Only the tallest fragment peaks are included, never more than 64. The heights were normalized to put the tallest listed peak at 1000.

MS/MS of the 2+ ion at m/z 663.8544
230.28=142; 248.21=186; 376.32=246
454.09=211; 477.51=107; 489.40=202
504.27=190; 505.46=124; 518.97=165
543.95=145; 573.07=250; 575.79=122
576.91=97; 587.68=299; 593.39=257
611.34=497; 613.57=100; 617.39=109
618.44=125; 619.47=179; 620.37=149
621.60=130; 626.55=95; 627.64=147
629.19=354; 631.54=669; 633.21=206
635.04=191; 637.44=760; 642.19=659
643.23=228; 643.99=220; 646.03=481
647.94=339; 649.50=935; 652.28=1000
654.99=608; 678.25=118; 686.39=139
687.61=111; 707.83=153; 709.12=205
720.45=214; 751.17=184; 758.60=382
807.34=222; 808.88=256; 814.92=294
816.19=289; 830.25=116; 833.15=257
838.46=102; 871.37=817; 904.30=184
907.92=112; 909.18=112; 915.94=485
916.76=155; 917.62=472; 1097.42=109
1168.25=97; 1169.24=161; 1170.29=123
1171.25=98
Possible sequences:
1. (tmt)-STAC(cam)ALAFTR | near certain
Mods: a TMT 6/10/11-plex tag on the N-terminus and carbamidomethylation on C4
Chemical formula: C54[13C]4H96N15[15N]O17S
Explained intensity: 14%
Bond coverage: 4 of 9
From protein: Methyltransferase-like protein 25B (METTL25B, Q96FB5)
Precursor neutral mass: 1325.694 Da
Residues the ladder does not order: S1-A3, L6-A7, F8-R10
Marked peaks: y_6 at 678.25, y_7 at 838.46, b_3 at 489.40, b_4 at 649.50, b_5 at 720.45, b_7 at 904.30, precursor-18^2+ at 654.99

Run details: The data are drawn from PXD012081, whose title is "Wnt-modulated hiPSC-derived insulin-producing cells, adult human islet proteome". Taxonomy: Homo sapiens. Conditions of this sample: run type: fraction series; material: hiPSC-derived pancreatic endocrine cells and adult pancreatic islets (mixed in TMT pool); extract: basic pH reversed-phase peptide fraction. The protease here was trypsin. Mass spectrometer: Orbitrap Fusion. Fragmentation method: CID. Low-resolution MS/MS; allow 0.5 m/z on fragment masses.